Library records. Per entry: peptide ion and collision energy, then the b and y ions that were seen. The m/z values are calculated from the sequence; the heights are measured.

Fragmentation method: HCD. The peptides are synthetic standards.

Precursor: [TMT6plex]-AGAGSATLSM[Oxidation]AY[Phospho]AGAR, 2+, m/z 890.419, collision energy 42
175.119 100 y1+
246.156 26 y2+
301.207 79 b1+
303.178 31 y3+
358.229 53 b2+
374.215 29 y4+
429.266 53 b3+
486.287 41 b4+
573.319 60 b5+
617.244 11 y5+
644.357 69 b6+
688.281 30 y6+
745.404 76 b7+
945.520 30 b9+

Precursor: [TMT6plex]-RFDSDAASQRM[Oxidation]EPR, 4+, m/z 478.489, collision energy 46
175.119 47 y1+
193.639 9 b1++
267.173 1 b2++
272.172 100 y2+
324.687 43 b3++
368.203 4 b4++
386.271 2 b1+
401.214 4 y3+
416.708 4 y6++
425.716 83 b5++
455.235 7 b10+++
461.235 22 b6++
496.754 14 b7++
531.261 7 y9++
540.270 7 b8++
604.299 6 b9++
648.367 2 b3+
850.426 5 b5+
921.463 2 b6+

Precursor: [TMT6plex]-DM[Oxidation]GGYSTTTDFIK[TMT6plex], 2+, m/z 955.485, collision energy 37
345.197 61 b1+
376.276 100 y1+
489.360 27 y2+
492.233 5 b2+
549.254 2 b3+
606.275 6 b4+
636.428 76 y3+
751.455 21 y4+
769.339 6 b5+
852.503 21 y5+
856.371 4 b6+
953.551 20 y6+
957.419 2 b7+
1054.598 13 y7+
1141.630 13 y8+
1274.541 7 b10+
1304.694 4 y9+
1361.715 4 y10+
1418.736 7 y11+

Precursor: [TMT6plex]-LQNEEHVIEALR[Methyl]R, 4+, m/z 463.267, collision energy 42
175.119 76 y1+
229.664 2 y3++
265.182 41 y4++
329.703 12 y5++
336.542 30 y8+++
343.254 100 b1+
345.236 2 y2+
386.245 64 y6++
435.780 86 y7++
458.320 2 y3+
471.313 82 b2+
490.754 14 b6++
504.309 34 y8++
529.357 7 y4+
568.830 9 y9++
585.356 53 b3+
633.352 3 y10++
658.399 8 y5+
690.373 3 y11++
714.398 26 b4+
771.484 7 y6+
843.441 20 b5+
870.552 3 y7+

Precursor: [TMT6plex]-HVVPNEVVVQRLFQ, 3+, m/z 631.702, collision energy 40
147.076 10 y1+
233.652 1 b2++
283.187 4 b3++
294.145 5 y2+
331.713 2 b4++
367.229 49 b1+
388.734 6 b5++
453.256 12 b6++
466.298 73 b2+
563.330 7 y4+
565.366 100 b3+
691.389 13 y5+
743.938 2 b11++
776.462 6 b5+
790.457 28 y6+
889.525 33 y7+
905.504 9 b6+
988.594 8 y8+
1004.573 2 b7+
1117.636 4 y9+
1231.679 2 y10+
1328.732 1 y11+

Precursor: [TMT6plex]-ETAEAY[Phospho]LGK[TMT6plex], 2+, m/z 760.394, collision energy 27
359.213 100 b1+
376.276 40 y1+
433.297 57 y2+
460.260 53 b2+
531.298 54 b3+
546.381 32 y3+
660.340 70 b4+
731.377 27 b5+
789.411 21 y4+
860.448 41 y5+
974.407 15 b6+
989.491 6 y6+
1060.528 20 y7+
1087.491 10 b7+
1144.512 13 b8+
1161.575 27 y8+

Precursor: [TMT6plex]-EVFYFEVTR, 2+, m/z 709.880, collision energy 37
175.119 63 y1+
276.167 11 y2+
359.213 71 b1+
375.235 40 y3+
458.281 47 b2+
504.278 7 y4+
605.350 74 b3+
651.346 14 y5+
768.413 100 b4+
814.409 24 y6+
915.481 53 b5+
961.478 39 y7+
1044.524 77 b6+
1060.546 51 y8+
1143.592 14 b7+
1244.640 12 b8+